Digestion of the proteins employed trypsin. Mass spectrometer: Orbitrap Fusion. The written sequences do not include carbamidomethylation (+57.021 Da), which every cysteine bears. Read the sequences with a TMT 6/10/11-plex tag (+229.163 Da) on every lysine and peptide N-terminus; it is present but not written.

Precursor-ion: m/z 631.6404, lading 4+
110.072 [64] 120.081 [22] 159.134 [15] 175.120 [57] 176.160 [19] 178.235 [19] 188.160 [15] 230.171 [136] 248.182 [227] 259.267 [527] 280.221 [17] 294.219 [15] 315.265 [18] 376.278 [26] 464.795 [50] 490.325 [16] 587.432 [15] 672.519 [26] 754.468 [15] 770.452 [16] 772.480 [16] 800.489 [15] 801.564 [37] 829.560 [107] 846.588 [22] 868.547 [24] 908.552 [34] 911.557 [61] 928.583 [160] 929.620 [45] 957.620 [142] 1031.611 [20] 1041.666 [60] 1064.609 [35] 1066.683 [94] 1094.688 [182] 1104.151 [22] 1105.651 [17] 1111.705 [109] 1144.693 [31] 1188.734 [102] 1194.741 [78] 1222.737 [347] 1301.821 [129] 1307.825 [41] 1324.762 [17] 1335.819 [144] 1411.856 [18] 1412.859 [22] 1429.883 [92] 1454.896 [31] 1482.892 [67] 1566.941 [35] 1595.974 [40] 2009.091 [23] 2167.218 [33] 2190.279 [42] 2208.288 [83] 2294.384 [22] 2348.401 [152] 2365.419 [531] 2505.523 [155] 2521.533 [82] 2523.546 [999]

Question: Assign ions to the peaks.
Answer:
110.072,imm. H
120.081,imm. F
175.120,y1
230.171,whole tag
294.219,b1(2+)
464.795,y6(2+)
587.432,b1
672.519,a2
754.468,internal PLKGE
801.564,a3
829.560,b3
911.557,y6-NH3
928.583,y6
929.620,a4
957.620,b4
1041.666,y7
1066.683,a5
1094.688,b5
1188.734,y8
1194.741,a6
1222.737,b6
1301.821,y9
1307.825,a7
1335.819,b7
1412.859,y10-NH3
1429.883,y10
1454.896,a8
1482.892,b8
1566.941,y11
1595.974,b9
2523.546,p

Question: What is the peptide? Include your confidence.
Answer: KLEQHQLFIPLKGER (prob. 99%)

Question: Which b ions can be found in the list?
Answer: b1, b3, b4, b5, b6, b7, b8 and b9.

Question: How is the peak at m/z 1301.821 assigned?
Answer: The peak at m/z 1301.821 comes from y9, that is, the last 9 residues (LFIPLKGER), charge 1+.

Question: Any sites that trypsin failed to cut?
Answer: 2 missed, following K1 and K12.

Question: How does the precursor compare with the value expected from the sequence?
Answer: Calc. m/z 631.6399, error +0.8 ppm.